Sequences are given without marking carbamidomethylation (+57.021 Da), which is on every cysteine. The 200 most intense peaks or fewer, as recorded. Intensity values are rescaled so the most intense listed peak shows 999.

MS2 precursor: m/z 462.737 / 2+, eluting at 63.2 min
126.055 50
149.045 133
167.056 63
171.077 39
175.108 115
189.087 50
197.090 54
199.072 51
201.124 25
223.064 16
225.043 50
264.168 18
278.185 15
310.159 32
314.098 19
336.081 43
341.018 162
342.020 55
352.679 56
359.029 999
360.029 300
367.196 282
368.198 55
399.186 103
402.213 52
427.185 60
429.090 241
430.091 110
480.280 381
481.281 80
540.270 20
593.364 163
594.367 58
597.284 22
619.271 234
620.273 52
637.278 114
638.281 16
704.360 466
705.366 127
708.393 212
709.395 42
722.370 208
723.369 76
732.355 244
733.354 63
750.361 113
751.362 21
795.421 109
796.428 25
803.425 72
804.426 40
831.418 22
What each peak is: none made
Ranking: none found

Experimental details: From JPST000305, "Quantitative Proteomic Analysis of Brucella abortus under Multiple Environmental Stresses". Material from Brucella abortus was analysed. Recorded for this sample: strain: 104-M; material: cells. Enzyme: trypsin. Measurements were performed with Q Exactive as the instrument.